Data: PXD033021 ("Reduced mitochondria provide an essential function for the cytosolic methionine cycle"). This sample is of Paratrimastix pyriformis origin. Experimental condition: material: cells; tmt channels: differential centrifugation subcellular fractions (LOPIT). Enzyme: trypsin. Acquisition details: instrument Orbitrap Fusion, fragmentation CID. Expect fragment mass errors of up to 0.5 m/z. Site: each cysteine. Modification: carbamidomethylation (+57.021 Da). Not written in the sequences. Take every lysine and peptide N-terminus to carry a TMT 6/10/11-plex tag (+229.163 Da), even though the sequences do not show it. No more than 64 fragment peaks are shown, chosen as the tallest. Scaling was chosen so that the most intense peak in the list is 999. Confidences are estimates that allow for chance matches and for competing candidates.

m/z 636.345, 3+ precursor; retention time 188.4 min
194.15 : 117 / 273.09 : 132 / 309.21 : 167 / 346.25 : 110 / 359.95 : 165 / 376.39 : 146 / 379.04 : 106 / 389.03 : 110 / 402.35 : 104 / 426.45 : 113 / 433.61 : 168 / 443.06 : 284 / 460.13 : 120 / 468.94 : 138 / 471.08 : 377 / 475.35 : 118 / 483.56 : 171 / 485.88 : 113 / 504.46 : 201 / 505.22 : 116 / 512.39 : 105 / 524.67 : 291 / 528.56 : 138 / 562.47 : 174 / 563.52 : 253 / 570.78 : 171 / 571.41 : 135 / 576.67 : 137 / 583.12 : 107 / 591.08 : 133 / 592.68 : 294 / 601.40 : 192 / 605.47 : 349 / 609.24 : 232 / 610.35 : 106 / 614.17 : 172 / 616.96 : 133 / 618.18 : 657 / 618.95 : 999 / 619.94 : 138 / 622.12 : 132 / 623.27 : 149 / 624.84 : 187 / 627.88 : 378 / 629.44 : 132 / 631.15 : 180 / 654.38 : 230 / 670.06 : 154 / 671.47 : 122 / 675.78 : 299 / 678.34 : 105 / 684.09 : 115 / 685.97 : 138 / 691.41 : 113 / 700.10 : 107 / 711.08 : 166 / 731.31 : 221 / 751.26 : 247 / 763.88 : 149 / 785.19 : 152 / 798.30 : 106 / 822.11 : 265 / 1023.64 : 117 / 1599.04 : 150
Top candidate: QAELNVGGGAQTYITR
Confidence in the match: 90%
Elemental formula: C79[13C]4H136N23[15N]O27 | Monoisotopic mass: 1906.0111 Da | Share of listed intensity explained: 25% | Protein: Profilin (PAPYR_7063, A0ABQ8UHU8) | Residues: 55-70 | Protein's organism: Paratrimastix pyriformis | Residues whose order the peaks leave open: Q1-E3, N5-V6, A10-Q11, I14-R16
Fragment matches:
194.15 : 117 <unknown> / 273.09 : 132 <unknown> / 309.21 : 167 <unknown> / 346.25 : 110 <unknown> / 359.95 : 165 <unknown> / 376.39 : 146 <unknown> / 379.04 : 106 <unknown> / 389.03 : 110 <y3> / 402.35 : 104 <unknown> / 426.45 : 113 <unknown> / 433.61 : 168 <unknown> / 443.06 : 284 <unknown> / 460.13 : 120 <unknown> / 468.94 : 138 <unknown> / 471.08 : 377 <b7²⁺> / 475.35 : 118 <unknown> / 483.56 : 171 <unknown> / 485.88 : 113 <unknown> / 504.46 : 201 <unknown> / 505.22 : 116 <unknown> / 512.39 : 105 <y10²⁺> / 524.67 : 291 <unknown> / 528.56 : 138 <b9²⁺> / 562.47 : 174 <unknown> / 563.52 : 253 <unknown> / 570.78 : 171 <unknown> / 571.41 : 135 <unknown> / 576.67 : 137 <unknown> / 583.12 : 107 <unknown> / 591.08 : 133 <unknown> / 592.68 : 294 <unknown> / 601.40 : 192 <unknown> / 605.47 : 349 <unknown> / 609.24 : 232 <unknown> / 610.35 : 106 <unknown> / 614.17 : 172 <unknown> / 616.96 : 133 <unknown> / 618.18 : 657 <unknown> / 618.95 : 999 <y12²⁺> / 619.94 : 138 <unknown> / 622.12 : 132 <unknown> / 623.27 : 149 <unknown> / 624.84 : 187 <unknown> / 627.88 : 378 <b11²⁺> / 629.44 : 132 <unknown> / 631.15 : 180 <unknown> / 654.38 : 230 <b4-NH3> / 670.06 : 154 <unknown> / 671.47 : 122 <b4> / 675.78 : 299 <y13²⁺> / 678.34 : 105 <b12²⁺> / 684.09 : 115 <unknown> / 685.97 : 138 <unknown> / 691.41 : 113 <unknown> / 700.10 : 107 <unknown> / 711.08 : 166 <unknown> / 731.31 : 221 <unknown> / 751.26 : 247 <unknown> / 763.88 : 149 <unknown> / 785.19 : 152 <unknown> / 798.30 : 106 <unknown> / 822.11 : 265 <unknown> / 1023.64 : 117 <y10> / 1599.04 : 150 <unknown>